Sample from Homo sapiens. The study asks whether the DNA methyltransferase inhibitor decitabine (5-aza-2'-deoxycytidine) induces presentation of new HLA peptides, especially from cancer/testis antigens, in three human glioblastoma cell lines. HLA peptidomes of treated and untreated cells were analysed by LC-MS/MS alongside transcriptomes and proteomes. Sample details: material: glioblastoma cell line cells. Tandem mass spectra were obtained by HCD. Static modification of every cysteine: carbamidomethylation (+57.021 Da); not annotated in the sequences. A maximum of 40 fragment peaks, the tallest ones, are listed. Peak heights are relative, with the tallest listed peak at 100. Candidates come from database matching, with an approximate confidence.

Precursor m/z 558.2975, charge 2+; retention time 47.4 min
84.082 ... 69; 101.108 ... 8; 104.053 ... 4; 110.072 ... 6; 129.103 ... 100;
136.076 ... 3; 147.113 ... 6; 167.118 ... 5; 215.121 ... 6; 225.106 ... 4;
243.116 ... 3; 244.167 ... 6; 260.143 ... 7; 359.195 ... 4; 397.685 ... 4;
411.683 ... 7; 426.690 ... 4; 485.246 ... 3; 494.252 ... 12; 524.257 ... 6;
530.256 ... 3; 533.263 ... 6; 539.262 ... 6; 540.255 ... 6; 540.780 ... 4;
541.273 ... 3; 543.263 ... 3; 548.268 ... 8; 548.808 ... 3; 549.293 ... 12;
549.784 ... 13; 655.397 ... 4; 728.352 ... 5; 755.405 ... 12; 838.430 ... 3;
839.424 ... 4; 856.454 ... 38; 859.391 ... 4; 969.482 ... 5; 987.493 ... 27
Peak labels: 84.08 (K-NH3 immonium), 101.11 (a1), 104.05 (M immonium), 129.10 (y1-H2O), 136.08 (Y immonium), 147.11 (y1), 243.12 (b2-NH3), 260.14 (b2), 485.25 (b8 2+), 494.25 (y8 2+), 549.29 (prec-H2O 2+), 549.78 (prec-NH3 2+), 755.41 (y6), 839.42 (y7-NH3), 856.45 (y7), 969.48 (b8), 987.49 (y8)
Proposed sequence: KMTSTTRYK
Certainty: very strong, 98%
Calculated mass: 1114.5805 Da; Mass error: -0.0 ppm; Matched intensity: 75%; Cleavages seen: 4 of 8; From protein: Pre-mRNA-processing factor 40 homolog A (PRPF40A, O75400); Organism: Homo sapiens; Precursor neutral mass: 1114.580 Da